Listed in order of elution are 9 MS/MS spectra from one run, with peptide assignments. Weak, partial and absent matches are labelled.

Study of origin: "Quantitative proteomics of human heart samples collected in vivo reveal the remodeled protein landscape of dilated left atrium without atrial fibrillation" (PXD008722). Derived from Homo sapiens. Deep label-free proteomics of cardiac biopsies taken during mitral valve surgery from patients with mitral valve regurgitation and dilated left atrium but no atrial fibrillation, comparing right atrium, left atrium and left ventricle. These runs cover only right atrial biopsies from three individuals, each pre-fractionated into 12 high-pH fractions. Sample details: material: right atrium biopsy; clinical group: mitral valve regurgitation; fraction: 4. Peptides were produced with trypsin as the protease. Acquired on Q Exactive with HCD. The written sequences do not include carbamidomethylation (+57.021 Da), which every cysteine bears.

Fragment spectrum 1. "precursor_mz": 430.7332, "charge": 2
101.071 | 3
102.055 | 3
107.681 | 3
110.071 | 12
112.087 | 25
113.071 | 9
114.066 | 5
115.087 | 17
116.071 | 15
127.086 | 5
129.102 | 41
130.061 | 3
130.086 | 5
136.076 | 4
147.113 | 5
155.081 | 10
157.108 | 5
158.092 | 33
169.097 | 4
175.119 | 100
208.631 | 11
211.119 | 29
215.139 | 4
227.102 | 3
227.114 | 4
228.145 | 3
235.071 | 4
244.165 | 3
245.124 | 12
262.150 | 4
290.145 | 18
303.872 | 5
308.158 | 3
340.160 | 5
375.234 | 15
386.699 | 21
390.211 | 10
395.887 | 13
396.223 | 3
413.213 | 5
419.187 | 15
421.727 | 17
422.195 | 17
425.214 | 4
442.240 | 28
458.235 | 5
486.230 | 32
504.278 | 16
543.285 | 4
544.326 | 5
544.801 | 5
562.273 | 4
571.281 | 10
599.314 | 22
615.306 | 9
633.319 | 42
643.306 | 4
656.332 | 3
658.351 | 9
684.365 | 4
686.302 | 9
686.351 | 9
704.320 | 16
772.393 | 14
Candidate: AREELSR, 0.99
Formula: C34H61N13O13; Precursor error: +0.8 ppm; Order not fixed by the main ion series: A1-R2
Peak labels: y1 175.119; y5 633.319; y1-NH3 158.092; b4 486.230; b2-NH3 211.119; immonium R-NH3 112.087; b5 599.314; y6-NH3++ 386.699; p-H2O++ 421.727; y4 504.278; y3 375.234; y6-NH3 772.393; y2-NH3 245.124; b6 686.351; y5-H2O 615.306; a6 658.351; y1-H2O 157.108; a4 458.235; b3-NH3 340.160; y2 262.150; immonium E 102.055; b2 228.145; y5-H2O++ 308.158

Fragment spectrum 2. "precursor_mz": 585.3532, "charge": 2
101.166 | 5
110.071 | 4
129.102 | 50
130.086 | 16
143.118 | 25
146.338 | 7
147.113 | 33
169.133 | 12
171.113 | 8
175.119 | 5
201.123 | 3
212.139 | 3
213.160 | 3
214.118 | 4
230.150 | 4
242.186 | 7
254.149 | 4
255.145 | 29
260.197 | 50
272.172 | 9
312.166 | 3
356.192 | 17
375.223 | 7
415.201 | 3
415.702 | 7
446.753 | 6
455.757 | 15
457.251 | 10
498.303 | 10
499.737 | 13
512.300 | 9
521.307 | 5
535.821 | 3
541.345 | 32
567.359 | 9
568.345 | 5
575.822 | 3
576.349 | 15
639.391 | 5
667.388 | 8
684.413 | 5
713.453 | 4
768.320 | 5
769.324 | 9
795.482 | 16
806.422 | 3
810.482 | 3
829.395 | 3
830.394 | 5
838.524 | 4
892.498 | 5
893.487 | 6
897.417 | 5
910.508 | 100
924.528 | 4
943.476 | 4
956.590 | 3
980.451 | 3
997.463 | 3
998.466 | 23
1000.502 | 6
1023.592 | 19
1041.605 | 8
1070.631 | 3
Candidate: VNSRPIKDLK, 0.99
Formula: C51H92N16O15; Precursor error: -0.8 ppm; Order not fixed by the main ion series: S3-R4, P5-I6
Peak labels: b8 910.508; y2 260.197; y1-H2O 129.102; y1 147.113; b9 1023.592; y1-NH3 130.086; b7 795.482; p-H2O++ 576.349; b8++ 455.757; b4 457.251; b9++ 512.300; b6 667.388; y3 375.223; y2-H2O 242.186; b8-H2O++ 446.753; b8-NH3 893.487; a6 639.391; b8-H2O 892.498; y6 713.453; b2 214.118; y8 956.590; y9++ 535.821; y9 1070.631

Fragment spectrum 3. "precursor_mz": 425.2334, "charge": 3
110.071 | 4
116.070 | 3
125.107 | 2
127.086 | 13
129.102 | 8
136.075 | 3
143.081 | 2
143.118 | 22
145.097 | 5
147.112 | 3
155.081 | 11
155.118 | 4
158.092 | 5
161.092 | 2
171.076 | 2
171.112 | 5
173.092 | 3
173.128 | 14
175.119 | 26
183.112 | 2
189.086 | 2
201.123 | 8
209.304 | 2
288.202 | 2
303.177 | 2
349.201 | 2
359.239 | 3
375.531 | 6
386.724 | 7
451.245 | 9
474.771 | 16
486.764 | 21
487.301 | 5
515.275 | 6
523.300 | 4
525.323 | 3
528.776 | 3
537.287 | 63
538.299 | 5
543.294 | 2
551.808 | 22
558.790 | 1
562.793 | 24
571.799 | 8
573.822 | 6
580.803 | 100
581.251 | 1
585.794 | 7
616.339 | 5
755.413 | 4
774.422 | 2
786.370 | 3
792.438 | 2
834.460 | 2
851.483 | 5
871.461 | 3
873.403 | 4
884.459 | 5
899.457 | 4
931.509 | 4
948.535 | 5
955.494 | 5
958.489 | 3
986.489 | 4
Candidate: LSTAEREQALR, 0.99
Formula: C52H92N18O19; Precursor error: -0.2 ppm; Order not fixed by the main ion series: none
Peak labels: y10++ 580.803; y9++ 537.287; y1 175.119; y8++ 486.764; a2 173.128; internal TA-H2O 155.081; y7++ 451.245; b2 201.123; y10-H2O++ 571.799; y6++ 386.724; y4 487.301; y7-NH3 884.459; y1-NH3 158.092; internal TA-CO 145.097; y5 616.339; y8-NH3 955.494; y6-NH3 755.413; b9 986.489; y3 359.239; internal TA 173.092; y9-NH3++ 528.776; a9 958.489; internal ST-H2O 171.076; internal ST 189.086; b2-H2O 183.112; y2 288.202; internal ST-CO 161.092

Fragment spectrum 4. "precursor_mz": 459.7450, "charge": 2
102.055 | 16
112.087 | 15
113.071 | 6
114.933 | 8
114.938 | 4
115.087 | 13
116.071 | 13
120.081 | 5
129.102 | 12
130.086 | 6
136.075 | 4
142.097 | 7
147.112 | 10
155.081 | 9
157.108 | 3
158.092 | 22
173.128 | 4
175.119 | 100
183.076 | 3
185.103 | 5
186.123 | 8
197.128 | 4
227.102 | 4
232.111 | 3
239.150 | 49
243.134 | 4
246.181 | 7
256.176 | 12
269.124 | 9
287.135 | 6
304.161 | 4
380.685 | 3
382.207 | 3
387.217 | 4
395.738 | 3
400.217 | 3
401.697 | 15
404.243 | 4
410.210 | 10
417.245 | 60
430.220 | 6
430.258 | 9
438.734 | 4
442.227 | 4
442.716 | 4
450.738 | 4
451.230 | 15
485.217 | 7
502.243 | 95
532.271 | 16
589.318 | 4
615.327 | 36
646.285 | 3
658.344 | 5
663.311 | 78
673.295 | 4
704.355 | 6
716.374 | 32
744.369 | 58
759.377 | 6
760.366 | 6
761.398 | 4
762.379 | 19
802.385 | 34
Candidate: VRMDLER, 0.99
Formula: C37H67N13O12S; Precursor error: +0.2 ppm; Order not fixed by the main ion series: none
Peak labels: y1 175.119; b4 502.243; y5 663.311; y3 417.245; b6 744.369; b2-NH3 239.150; b5 615.327; y6-NH3 802.385; a6 716.374; y1-NH3 158.092; y4 532.271; immonium E 102.055; p-NH3++ 451.230; immonium R-NH3 112.087; y6-NH3++ 401.697; b2 256.176; y6++ 410.210; b4-NH3 485.217; y2-NH3 287.135; b3 387.217; y2 304.161; p-H2O++ 450.738; internal LE 243.134; y3-NH3 400.217; y1-H2O 157.108; y5-NH3 646.285

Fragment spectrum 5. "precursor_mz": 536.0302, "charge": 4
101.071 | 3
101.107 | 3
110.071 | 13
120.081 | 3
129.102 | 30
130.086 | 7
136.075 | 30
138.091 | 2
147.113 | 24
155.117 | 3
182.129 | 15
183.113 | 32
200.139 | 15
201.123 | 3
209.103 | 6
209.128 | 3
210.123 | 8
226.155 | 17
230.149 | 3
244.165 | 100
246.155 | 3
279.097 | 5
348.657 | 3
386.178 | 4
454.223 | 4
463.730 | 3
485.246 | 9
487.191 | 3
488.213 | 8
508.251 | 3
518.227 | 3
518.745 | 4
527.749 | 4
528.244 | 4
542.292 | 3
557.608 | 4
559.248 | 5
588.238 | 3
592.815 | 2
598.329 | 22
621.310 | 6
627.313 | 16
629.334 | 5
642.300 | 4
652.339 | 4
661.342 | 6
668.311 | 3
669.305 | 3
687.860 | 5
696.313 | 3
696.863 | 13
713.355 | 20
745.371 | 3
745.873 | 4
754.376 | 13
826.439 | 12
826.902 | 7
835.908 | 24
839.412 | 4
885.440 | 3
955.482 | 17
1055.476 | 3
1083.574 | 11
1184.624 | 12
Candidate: QVYDAHTKEIDLVNRDPK, 0.60 or something else, 0.40
Peak labels: y2 244.165; y1-H2O 129.102; immonium Y 136.075; y1 147.113; y2-H2O 226.155; a2 200.139; immonium H 110.071; internal VNRD 485.246; b4-H2O 488.213; b2-H2O 210.123; y1-NH3 130.086; b5-H2O 559.248; y5 629.334; b9-NH3++ 528.244; b11-NH3++ 642.300; internal NRD 386.178; b9-H2O++ 527.749; b6-H2O++ 348.657; b9-NH3 1055.476; a1 101.071; immonium K 101.107; internal YDAH 487.191; b8-NH3++ 463.730; b6-H2O 696.313

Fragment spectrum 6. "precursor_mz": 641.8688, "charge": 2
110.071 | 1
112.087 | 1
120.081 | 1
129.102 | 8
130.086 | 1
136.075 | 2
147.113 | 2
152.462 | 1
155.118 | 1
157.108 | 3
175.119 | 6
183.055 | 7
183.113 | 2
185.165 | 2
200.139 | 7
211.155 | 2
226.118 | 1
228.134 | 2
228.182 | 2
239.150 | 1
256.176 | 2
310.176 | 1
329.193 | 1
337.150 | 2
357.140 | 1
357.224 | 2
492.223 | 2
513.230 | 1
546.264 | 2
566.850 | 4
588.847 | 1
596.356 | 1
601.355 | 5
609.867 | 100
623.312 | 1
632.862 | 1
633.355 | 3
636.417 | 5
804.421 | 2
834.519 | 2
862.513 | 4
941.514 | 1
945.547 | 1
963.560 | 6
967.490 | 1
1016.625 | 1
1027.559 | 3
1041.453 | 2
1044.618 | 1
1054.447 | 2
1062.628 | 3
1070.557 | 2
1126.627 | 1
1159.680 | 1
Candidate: RVPVALPEM[Oxidation]VR, 0.90
Formula: C56H99N17O15S; Precursor error: +0.2 ppm; Order not fixed by the main ion series: P3-L6, P7-E8, M9-V10
Peak labels: p-CH4SO++ 609.867; y9-CH4SO 963.560; y1 175.119; b6 636.417; b8 862.513; y10-CH4SO 1062.628; y9 1027.559; y1-H2O 157.108; p-NH3++ 633.355; b2 256.176; a2 228.182; a8 834.519; y3-CH4SO 357.224; p-H2O++ 632.862; b9-CH4SO 945.547; b2-NH3 239.150; y10 1126.627; immonium R-NH3 112.087; b10-CH4SO 1044.618

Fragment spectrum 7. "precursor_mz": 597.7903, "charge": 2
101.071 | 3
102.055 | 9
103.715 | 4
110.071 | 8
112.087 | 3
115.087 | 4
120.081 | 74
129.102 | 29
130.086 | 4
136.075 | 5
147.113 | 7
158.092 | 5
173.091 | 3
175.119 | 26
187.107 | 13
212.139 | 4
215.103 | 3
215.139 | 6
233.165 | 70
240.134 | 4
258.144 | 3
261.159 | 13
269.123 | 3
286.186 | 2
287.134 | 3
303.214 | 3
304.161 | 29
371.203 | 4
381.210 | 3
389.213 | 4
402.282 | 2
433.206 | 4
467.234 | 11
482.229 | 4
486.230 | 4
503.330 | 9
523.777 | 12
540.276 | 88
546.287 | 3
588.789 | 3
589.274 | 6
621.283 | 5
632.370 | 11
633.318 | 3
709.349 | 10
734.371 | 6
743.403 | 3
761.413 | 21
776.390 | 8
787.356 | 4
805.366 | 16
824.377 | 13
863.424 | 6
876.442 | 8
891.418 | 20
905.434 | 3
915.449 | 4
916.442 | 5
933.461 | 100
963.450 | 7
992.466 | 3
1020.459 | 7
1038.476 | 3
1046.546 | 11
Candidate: DVRDYLEER, 0.99
Formula: C50H79N15O19; Precursor error: -1.4 ppm; Order not fixed by the main ion series: none
Peak labels: y8++ 540.276; y2 304.161; y1 175.119; b7 891.418; y6 824.377; a2 187.107; y5 709.349; immonium E 102.055; b8 1020.459; y7-NH3 963.450; a7 863.424; p-NH3++ 589.274; y1-NH3 158.092; immonium Y 136.075; b4 486.230; b3 371.203; y3 433.206; y7-NH3++ 482.229; a8 992.466; b2 215.103; immonium R-NH3 112.087; y4 546.287; y2-NH3 287.134; p-H2O++ 588.789

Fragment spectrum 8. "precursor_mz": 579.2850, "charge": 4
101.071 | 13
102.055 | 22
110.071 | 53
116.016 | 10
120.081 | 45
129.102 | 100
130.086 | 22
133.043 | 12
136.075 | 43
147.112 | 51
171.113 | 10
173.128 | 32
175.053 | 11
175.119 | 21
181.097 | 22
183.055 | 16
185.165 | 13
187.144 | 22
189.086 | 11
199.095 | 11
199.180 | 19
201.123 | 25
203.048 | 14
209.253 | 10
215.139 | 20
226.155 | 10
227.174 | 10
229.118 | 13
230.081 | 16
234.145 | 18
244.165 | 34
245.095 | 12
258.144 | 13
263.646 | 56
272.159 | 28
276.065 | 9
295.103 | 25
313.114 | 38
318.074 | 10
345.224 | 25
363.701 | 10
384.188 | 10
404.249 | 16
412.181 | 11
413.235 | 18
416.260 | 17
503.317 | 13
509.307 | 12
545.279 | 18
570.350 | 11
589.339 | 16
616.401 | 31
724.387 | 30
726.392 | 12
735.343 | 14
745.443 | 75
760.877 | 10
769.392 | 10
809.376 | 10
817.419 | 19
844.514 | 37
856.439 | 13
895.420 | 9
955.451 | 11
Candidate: M[Oxidation]PTFSTPGAKGEGPDVHMTLPK, 0.90
Formula: C101H160N26O32S2; Precursor error: -1.1 ppm; Order not fixed by the main ion series: M1-P2, T3-T6, P7-D15, M18-L20
Peak labels: y1-H2O 129.102; immonium H 110.071; y1 147.112; immonium F 120.081; y2 244.165; immonium E 102.055; b2-CH4SO 181.097; y1-NH3 130.086; y16++ 817.419; y7++ 413.235; y16+++ 545.279; y5 589.339; y6 726.392; b2 245.095; y2-H2O 226.155; y6++ 363.701

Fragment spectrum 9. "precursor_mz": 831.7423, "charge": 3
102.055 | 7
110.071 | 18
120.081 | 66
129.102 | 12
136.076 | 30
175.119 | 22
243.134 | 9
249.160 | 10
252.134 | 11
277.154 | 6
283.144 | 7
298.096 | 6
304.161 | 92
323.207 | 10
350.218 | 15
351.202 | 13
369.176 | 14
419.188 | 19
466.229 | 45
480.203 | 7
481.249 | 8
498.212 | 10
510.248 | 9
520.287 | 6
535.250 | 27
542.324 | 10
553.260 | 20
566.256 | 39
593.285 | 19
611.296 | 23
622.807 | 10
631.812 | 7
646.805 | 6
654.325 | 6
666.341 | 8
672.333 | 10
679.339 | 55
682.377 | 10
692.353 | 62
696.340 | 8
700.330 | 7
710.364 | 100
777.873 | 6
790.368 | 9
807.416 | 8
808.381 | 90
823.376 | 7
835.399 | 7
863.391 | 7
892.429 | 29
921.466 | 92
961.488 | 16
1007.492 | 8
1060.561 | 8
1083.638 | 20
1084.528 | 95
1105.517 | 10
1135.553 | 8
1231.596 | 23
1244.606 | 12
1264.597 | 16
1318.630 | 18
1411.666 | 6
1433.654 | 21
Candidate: VIHCTVPPGVDSFYLEIFDER, 0.99
Formula: C114H169N27O34S; Precursor error: +0.2 ppm; Order not fixed by the main ion series: V1-H3, P8-G9
Peak labels: b6 710.364; y8 1084.528; y2 304.161; y7 921.466; y6 808.381; immonium F 120.081; b6-H2O 692.353; y5 679.339; internal PPGVD 466.229; y4 566.256; immonium Y 136.076; y15++ 892.429; y9 1231.596; b5 611.296; y1 175.119; y11 1433.654; internal FYLE 553.260; b5-H2O 593.285; y3 419.188; immonium H 110.071; y10 1318.630; b9 961.488; b3 350.218; internal PGVD 369.176; internal VPPG 351.202; b12-H2O 1244.606; internal PPG 252.134; internal YL-CO 249.160; internal HCTV 498.212; b12-H2O++ 622.807; y6-H2O 790.368; internal LE 243.134; b4 510.248; b10 1060.561; b7 807.416; b13-H2O++ 696.340; b9++ 481.249; b12++ 631.812; immonium E 102.055; internal YL 277.154; b14-H2O++ 777.873; internal HC 298.096